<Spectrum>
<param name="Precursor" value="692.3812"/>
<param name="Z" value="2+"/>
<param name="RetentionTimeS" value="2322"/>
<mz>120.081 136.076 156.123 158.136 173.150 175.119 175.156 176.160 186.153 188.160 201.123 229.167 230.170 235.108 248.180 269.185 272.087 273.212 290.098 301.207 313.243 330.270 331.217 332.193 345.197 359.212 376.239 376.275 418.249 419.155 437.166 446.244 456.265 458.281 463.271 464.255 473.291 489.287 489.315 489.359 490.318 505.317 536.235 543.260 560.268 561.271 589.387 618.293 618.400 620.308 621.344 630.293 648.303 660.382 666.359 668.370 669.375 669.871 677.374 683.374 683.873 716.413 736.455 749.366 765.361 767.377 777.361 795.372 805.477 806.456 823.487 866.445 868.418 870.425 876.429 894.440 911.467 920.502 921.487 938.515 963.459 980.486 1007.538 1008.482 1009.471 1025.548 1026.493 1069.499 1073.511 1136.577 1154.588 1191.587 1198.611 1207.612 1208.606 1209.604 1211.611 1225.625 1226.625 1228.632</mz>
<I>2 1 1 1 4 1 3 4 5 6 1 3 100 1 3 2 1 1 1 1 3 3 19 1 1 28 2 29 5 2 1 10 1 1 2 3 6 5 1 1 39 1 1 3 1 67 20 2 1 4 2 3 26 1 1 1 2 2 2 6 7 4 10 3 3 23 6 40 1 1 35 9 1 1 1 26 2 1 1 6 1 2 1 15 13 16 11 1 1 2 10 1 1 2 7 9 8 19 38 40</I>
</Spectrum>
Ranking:
1. [TMT6plex]-ESDSFVNK[TMT6plex], probability 99%
PTMs: a TMT 6/10/11-plex tag on the N-terminus and a TMT 6/10/11-plex tag on K8
Error: +2.2 ppm
Intensity explained: 69%
Bonds covered: 7 of 7
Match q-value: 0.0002
Source protein: SD17909p (Cnx99A, Q86P47)
Organism: Drosophila melanogaster
Neutral mass: 1382.748 Da
Order not fixed by the main ion series: none
Explained peaks:
376.28  y1
490.32  y2
589.39  y3
736.46  y4
823.49  y5
938.52  y6
1025.55  y7
359.21  b1
446.24  b2
561.27  b3
648.30  b4
795.37  b5
894.44  b6
1008.48  b7
473.29  y2-NH3
805.48  y5-H2O
806.46  y5-NH3
920.50  y6-H2O
921.49  y6-NH3
1007.54  y7-H2O
543.26  b3-H2O
630.29  b4-H2O
777.36  b5-H2O
876.43  b6-H2O
331.22  a1
418.25  a2
620.31  a4
767.38  a5
866.45  a6
980.49  a7
683.37  parent-H2O^2
683.87  parent-NH3^2
235.11  int(SF)
272.09  int(SDS-H2O)
290.10  int(SDS)
437.17  int(SDSF)
120.08  imm F
230.17  cleaved tag

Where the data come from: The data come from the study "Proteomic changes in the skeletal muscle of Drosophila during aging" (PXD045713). The sample was obtained from Drosophila melanogaster. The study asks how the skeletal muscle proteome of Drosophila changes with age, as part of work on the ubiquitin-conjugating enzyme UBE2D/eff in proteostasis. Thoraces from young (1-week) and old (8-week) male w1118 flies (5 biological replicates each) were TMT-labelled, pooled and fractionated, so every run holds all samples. The sample: run type: fraction series; strain: w1118; material: thorax (skeletal muscle), male; mixed conditions: age 1 week and 8 weeks; fraction: 8. Proteolysis was carried out with trypsin. Data were collected with HCD fragmentation on Orbitrap Fusion.